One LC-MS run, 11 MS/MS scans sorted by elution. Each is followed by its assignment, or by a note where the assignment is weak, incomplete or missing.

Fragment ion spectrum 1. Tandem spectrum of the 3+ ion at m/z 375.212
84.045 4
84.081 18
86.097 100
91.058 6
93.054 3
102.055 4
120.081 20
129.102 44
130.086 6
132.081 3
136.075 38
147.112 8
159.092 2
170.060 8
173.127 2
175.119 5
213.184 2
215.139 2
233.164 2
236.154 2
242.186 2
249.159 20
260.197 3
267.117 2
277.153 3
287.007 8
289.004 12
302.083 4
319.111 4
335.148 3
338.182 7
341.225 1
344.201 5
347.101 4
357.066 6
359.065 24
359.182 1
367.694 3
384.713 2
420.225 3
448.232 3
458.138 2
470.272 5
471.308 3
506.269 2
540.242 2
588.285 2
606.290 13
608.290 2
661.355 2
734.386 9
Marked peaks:
- immonium E-H2O, 84.05
- immonium K-NH3, 84.08
- immonium L/I, 86.10
- immonium E, 102.06
- y1-H2O, 129.10
- y1-NH3, 130.09
- immonium Y, 136.08
- y1, 147.11
- y2-H2O, 242.19
- a2, 249.16
- y2, 260.20
- b2, 277.15
- int GEC(+57.02), 347.10
- y6-NH3 2+, 359.18
- y6 2+, 367.69
- y3, 420.23
- y5-H2O, 588.29
- y5, 606.29
- y6, 734.39
Assignment: IYLKGEC(+57.02)LK - near certain, 99%

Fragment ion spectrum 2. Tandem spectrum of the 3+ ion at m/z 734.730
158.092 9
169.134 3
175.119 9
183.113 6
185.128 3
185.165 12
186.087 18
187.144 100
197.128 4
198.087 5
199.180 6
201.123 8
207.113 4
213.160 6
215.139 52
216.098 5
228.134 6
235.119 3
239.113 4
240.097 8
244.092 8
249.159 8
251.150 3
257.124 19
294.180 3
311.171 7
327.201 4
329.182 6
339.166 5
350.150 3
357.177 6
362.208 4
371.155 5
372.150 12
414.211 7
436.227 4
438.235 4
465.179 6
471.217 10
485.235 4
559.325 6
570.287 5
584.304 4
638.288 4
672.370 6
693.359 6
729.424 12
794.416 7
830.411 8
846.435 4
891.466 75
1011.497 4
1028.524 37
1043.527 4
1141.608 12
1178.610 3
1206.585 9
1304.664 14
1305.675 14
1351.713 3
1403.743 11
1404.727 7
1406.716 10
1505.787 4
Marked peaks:
- y1-NH3, 158.09
- y1, 175.12
- int AL, 185.13
- a2, 187.14
- b2-H2O, 197.13
- b2, 215.14
- int DQ-CO, 216.10
- int QV, 228.13
- int HP, 235.12
- int DQ, 244.09
- int IH, 251.15
- int QQ, 257.12
- int QVV, 327.20
- int IDQ, 357.18
- int VVY, 362.21
- int DQQ, 372.15
- int YIH, 414.21
- y3, 436.23
- int DQQV, 471.22
- int IDQQ, 485.24
- y7, 794.42
- y8, 891.47
- y9-NH3, 1011.50
- y9, 1028.52
- y10, 1141.61
- y11, 1304.66
- y11 isotope, 1305.68
- y12, 1403.74
Assignment: TLIDQQVVYIHPSSALFNR isolated at M+1 - very likely, 90%

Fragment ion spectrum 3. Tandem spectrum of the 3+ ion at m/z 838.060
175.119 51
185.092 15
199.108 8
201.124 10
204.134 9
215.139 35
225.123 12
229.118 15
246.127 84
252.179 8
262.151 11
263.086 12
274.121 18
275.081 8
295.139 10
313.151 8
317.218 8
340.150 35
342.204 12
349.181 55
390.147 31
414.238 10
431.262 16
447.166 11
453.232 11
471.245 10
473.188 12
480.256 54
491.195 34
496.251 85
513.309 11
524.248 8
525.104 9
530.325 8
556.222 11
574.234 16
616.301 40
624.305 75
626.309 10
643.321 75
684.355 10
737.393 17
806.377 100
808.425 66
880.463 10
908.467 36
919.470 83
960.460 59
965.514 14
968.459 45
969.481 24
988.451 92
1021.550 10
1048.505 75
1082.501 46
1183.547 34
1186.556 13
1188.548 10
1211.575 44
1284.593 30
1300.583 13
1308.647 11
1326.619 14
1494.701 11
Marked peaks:
- y1, 175.12
- int PT, 199.11
- a2, 246.13
- b2, 274.12
- int PTN-H2O, 295.14
- int PTN, 313.15
- y4, 480.26
- b4, 616.30
- y5, 643.32
- y6, 806.38
- y7, 919.47
- a8, 960.46
- b8, 988.45
- y8, 1048.51
- b10, 1186.56
- y9, 1211.58
- b11, 1300.58
Assignment: C(+57.02)IWRPGSMPTNYELYYGFTR isolated at M+1 - very likely, 90%

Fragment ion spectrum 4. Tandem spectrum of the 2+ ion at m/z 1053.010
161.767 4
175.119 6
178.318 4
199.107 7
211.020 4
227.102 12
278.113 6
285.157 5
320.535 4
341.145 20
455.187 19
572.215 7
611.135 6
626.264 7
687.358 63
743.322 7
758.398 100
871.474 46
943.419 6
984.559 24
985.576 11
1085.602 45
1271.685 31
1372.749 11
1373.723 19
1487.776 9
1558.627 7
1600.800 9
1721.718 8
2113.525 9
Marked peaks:
- y1, 175.12
- int PE-CO, 199.11
- int PE, 227.10
- b2, 278.11
- int NVA, 285.16
- int NPE, 341.15
- int NPEN, 455.19
- y6, 687.36
- y7, 758.40
- y8, 871.47
- y9, 984.56
- y10, 1085.60
- y11, 1271.69
- y12, 1372.75
- y13, 1487.78
Assignment: YNPENN(+0.98)TWTLIAPMNVAR - likely, 75%; alternatively YNPEN(+0.98)NTWTLIAPMNVAR - long shot, 15%; alternatively YN(+0.98)PENNTWTLIAPMNVAR - long shot, 5%

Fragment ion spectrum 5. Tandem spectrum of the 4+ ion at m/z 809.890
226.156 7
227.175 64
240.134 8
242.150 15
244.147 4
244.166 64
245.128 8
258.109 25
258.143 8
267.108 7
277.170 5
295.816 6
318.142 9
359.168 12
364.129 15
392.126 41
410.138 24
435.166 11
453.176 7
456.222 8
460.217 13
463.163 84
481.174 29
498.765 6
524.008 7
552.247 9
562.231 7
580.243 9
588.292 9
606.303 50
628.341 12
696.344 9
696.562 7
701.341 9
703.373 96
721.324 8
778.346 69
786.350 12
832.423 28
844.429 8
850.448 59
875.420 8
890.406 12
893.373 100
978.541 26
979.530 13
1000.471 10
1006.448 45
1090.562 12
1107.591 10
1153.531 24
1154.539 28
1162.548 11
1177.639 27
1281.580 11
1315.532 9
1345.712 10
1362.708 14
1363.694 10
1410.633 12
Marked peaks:
- y2-H2O, 226.16
- b2, 227.18
- y2, 244.17
- int PFNT, 460.22
- y6, 703.37
- y7, 850.45
- y16-NH3 2+, 875.42
- y8, 978.54
- y10, 1177.64
- y12, 1362.71
Assignment: ILQ(+0.98)EYVEHQVDDAMMANAAQKFPFNTPK - toss-up, 50%; alternatively ILQEYVEHQ(+0.98)VDDAMMANAAQKFPFNTPK - long shot, 20%; alternatively ILQEYVEHQVDDAMMAN(+0.98)AAQKFPFNTPK - long shot, 10%

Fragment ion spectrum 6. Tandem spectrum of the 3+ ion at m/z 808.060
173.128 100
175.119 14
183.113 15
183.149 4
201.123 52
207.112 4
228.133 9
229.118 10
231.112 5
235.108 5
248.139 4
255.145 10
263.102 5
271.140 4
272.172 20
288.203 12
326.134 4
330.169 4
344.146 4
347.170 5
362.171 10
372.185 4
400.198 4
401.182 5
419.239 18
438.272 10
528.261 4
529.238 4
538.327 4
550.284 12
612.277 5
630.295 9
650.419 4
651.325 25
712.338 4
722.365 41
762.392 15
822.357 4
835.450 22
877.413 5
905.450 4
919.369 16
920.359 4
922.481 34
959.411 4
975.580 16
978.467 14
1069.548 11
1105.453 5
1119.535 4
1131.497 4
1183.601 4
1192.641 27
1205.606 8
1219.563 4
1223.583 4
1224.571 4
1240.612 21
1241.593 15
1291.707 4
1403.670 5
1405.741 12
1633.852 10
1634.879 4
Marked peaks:
- y1, 175.12
- a2, 248.14
- y2-NH3, 255.15
- int AAQ, 271.14
- y2, 272.17
- b3, 347.17
- int AAQT, 372.19
- b4-H2O, 400.20
- b4-NH3, 401.18
- y3, 419.24
- b5-H2O, 528.26
- b5-NH3, 529.24
- y4, 550.28
- y5, 651.33
- y6, 722.37
- y7, 835.45
- y8-NH3, 905.45
- y8, 922.48
- y9, 1069.55
- y10, 1183.60
- y11-NH3, 1223.58
- y11, 1240.61
- y12, 1403.67
Assignment: QFAAQTVGNTYGNFSLATMFPR isolated at M+1 - very likely, 90%

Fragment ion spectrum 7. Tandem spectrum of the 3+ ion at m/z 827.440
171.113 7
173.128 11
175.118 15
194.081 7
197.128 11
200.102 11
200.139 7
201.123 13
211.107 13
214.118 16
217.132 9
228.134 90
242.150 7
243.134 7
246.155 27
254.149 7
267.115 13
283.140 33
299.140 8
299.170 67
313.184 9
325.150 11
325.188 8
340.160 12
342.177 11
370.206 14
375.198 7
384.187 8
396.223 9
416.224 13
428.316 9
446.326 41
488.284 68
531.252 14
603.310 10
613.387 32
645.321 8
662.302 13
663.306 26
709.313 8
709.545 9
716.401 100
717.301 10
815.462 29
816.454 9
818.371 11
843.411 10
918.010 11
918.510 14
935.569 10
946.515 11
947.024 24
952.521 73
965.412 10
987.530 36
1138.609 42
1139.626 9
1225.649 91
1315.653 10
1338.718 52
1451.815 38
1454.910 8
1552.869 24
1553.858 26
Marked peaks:
- int LS-CO, 173.13
- y1, 175.12
- int QA, 200.10
- a2, 200.14
- int LS, 201.12
- b2-NH3, 211.11
- int AAA, 214.12
- b2, 228.13
- int LE, 243.13
- y2, 246.16
- int PGQ, 283.14
- b3, 299.17
- int GPGQ, 340.16
- int QAAA, 342.18
- b4, 370.21
- y3, 375.20
- int PGQT, 384.19
- y4, 488.28
- y5, 603.31
- y6, 716.40
- y7, 815.46
- y17 2+, 918.01
- y17 2+ isotope, 918.51
- y18 2+, 946.52
- y18 2+ isotope, 947.02
- y8, 952.52
- b20-H2O 2+, 987.53
- y10, 1138.61
- y11, 1225.65
- y12, 1338.72
- y13, 1451.82
- y14, 1552.87
Assignment: VQAAAFGPGQTLLSSVHVLDLEAR isolated at M+1 - likely, 70%; alternatively VQAAAFGPGQ(+0.98)TLLSSVHVLDLEAR - long shot, 20%

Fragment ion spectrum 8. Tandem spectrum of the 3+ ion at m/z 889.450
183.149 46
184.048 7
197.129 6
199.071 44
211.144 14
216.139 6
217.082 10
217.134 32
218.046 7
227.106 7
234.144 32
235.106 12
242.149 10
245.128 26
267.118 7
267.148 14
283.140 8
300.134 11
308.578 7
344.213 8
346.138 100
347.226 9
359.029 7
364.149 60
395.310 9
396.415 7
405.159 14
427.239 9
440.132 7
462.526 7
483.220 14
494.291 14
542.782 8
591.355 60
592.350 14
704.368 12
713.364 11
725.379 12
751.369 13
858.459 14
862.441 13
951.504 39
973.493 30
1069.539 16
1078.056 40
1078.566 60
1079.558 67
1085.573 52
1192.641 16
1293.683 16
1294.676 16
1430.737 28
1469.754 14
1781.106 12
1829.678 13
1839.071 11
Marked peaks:
- int PL-CO, 183.15
- b2-H2O, 199.07
- int PL, 211.14
- b2, 217.08
- int FP-CO, 217.13
- y2, 234.14
- int SF, 235.11
- int IQ, 242.15
- int FP, 245.13
- b3-H2O, 346.14
- y3, 347.23
- b3, 364.15
- int C(+57.02)PF, 405.16
- y4, 494.29
- y5, 591.36
- y6, 751.37
- y8, 951.50
- y19-NH3 2+, 1069.54
- y19 2+, 1078.06
- y19 2+ isotope, 1078.57
- y9, 1079.56
- y10, 1192.64
- y11, 1293.68
- y11 isotope, 1294.68
- y12, 1430.74
Assignment: ESFFPLTEGNLHTIQSLC(+57.02)PFLSK isolated at M+1 - toss-up, 50%; alternatively ESFFPLTEGN(+0.98)LHTIQSLC(+57.02)PFLSK - toss-up, 40%

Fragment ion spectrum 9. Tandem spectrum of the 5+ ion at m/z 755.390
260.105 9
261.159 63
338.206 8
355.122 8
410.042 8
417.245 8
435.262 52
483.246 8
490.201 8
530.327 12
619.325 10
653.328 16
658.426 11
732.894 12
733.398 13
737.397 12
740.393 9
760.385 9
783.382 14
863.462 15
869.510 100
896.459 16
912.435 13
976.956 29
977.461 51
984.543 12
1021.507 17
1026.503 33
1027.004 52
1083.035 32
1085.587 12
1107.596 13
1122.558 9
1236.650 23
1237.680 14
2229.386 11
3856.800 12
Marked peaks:
- int MQ, 260.11
- b2, 261.16
- y3, 417.25
- y7 2+, 435.26
- y4, 530.33
- y5, 658.43
- y12 2+, 732.89
- y12 2+ isotope, 733.40
- y7, 869.51
- y15 2+, 912.44
- y16 2+, 976.96
- y16 2+ isotope, 977.46
- y8, 984.54
- y17 2+, 1026.50
- y17 2+ isotope, 1027.00
- y18 2+, 1083.04
- y9, 1085.59
Assignment: LFLTATLHEPIMQLLVEDEDHLETDPNKLIER - very likely, 90%

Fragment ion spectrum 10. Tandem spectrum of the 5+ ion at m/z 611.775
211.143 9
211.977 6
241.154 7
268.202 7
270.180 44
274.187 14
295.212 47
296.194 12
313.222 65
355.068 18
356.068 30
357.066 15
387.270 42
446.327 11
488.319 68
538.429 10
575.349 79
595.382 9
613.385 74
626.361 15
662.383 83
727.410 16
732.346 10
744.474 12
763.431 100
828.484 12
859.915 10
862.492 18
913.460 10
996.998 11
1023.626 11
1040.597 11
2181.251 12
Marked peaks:
- int LP, 211.14
- y2, 274.19
- b3-H2O, 295.21
- b3-NH3, 296.19
- b3, 313.22
- y3, 387.27
- y4, 488.32
- y5, 575.35
- y6, 662.38
- y7, 763.43
- y8, 862.49
- y10-H2O, 1040.60
Assignment: AKLPLGLLLHPFKDLVQLPVVTSSTIVR - very likely, 90%

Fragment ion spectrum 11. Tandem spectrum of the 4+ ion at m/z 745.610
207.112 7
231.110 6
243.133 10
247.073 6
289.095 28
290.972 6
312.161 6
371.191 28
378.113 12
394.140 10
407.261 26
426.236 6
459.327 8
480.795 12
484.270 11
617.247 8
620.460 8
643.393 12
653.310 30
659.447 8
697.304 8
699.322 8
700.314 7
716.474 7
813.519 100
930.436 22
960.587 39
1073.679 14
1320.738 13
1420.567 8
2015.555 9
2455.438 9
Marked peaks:
- b2, 243.13
- int MD, 247.07
- int C(+57.02)Q, 289.10
- b3, 371.19
- int MDM, 378.11
- int FMD, 394.14
- y8 2+, 407.26
- int PGSIA, 426.24
- y4, 459.33
- y9 2+, 480.80
- b4, 484.27
- y6, 659.45
- y7, 716.47
- y8, 813.52
- b9, 930.44
- y9, 960.59
- y10, 1073.68
Assignment: IEQLC(+57.02)SGAAYC(+57.02)QFMDMLFPGSIALKK isolated at M+1 - toss-up, 50%; alternatively IEQLC(+57.02)SGAAYC(+57.02)Q(+0.98)FMDMLFPGSIALKK - toss-up, 40%

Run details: Sample organism: Homo sapiens. Sample conditions: material: cultured cells; fraction: HILIC fraction 10. Digested with trypsin. Spectra were acquired by HCD fragmentation.